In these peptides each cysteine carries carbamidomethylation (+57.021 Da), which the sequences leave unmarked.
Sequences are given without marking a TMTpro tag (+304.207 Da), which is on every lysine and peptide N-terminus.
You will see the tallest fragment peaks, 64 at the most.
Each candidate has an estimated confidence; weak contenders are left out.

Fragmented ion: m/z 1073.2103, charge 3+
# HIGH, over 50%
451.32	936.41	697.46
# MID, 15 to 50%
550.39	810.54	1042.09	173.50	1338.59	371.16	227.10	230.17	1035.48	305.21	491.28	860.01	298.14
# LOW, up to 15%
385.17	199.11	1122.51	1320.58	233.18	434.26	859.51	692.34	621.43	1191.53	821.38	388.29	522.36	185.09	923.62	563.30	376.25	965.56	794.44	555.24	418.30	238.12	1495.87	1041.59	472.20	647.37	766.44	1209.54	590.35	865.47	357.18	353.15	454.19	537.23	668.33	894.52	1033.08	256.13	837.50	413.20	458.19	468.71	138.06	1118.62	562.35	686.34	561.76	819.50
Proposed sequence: EEEEDVSSEPEASPSADTTILFVK
Confidence: confident, 99%
Theoretical neutral mass: 3216.6059 Da
Mass error: +1.0 ppm
Share of listed intensity explained: 64%
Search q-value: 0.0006
Organism: Rattus norvegicus
Stretches of unproven order: P10-S13, P14-T19
Marked peaks:
| m/z | ion |
|---|---|
| 185.09 | internal SP |
| 199.11 | internal EP-CO |
| 227.10 | internal EP |
| 238.12 | internal ASP-H2O |
| 256.13 | internal ASP |
| 298.14 | internal PEA |
| 305.21 | cleaved tag |
| 371.16 | internal PSAD |
| 385.17 | internal PEAS |
| 434.26 | b1 |
| 451.32 | y1 |
| 472.20 | internal PSADT |
| 550.39 | y2 |
| 563.30 | b2 |
| 692.34 | b3 |
| 697.46 | y3 |
| 810.54 | y4 |
| 821.38 | b4 |
| 923.62 | y5 |
| 936.41 | b5 |
| 1035.48 | b6 |
| 1122.51 | b7 |
| 1191.53 | b8-H2O |
| 1209.54 | b8 |
| 1320.58 | b9-H2O |
| 1338.59 | b9 |
| 1495.87 | y11 |

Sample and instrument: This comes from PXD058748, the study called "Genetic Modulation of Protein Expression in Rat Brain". Taxon: Rattus norvegicus. Experimental condition: material: whole brain. enzyme=trypsin. Mass spectrometer: Orbitrap Fusion. Fragmentation method: HCD.